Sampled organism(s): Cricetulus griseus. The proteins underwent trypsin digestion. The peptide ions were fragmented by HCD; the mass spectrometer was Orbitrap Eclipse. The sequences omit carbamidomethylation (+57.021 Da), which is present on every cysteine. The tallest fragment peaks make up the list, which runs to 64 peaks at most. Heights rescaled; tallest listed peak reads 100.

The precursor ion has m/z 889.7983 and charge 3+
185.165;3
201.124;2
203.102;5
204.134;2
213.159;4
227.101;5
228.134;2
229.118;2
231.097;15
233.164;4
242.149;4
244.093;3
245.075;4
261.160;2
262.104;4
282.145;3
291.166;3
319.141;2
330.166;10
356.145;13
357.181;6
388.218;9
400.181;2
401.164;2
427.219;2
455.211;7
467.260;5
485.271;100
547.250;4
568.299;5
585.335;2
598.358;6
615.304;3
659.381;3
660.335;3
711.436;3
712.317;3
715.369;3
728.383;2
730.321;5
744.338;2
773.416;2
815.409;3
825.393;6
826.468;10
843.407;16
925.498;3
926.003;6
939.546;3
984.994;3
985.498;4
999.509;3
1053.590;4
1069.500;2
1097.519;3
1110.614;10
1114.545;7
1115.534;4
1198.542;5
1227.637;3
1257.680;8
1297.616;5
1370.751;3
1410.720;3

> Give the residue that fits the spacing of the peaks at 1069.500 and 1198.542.
The gap comes to 129.042. The residue that fits is glutamate (E), residue mass 129.043.

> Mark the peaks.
{"y2": 204.134, "y3": 291.166, "y4": 388.218, "y5": 485.271, "y6": 598.358, "y7": 711.436, "y8": 826.468, "y9": 939.546, "y10": 1053.590, "y11": 1110.614, "y12": 1257.680, "y13": 1370.751, "b2": 231.097, "b3": 330.166, "b7": 730.321, "b8": 843.407, "b10": 1069.500, "b11": 1198.542, "b12": 1297.616, "y5-H2O": 467.260, "b7-H2O": 712.317, "b8-H2O": 825.393, "a2": 203.102, "a8": 815.409, "internal-VL-CO": 185.165, "internal-EV-CO": 201.124, "internal-VL": 213.159, "internal-PE": 227.101, "internal-NL": 228.134, "internal-EV": 229.118, "internal-LF-CO": 233.164, "internal-LF": 261.160, "internal-PPS": 282.145, "internal-FGN": 319.141, "internal-PEE": 356.145, "internal-GNLD": 400.181, "internal-LDDG": 401.164, "internal-PEEV": 455.211, "internal-PEEVL": 568.299, "internal-PEEVLF": 715.369}

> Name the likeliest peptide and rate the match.
1) TEVLDDGLPEEVLFGNLDLLPPSGK [high]

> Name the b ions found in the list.
b2, b3, b7, b8, b10, b11 and b12.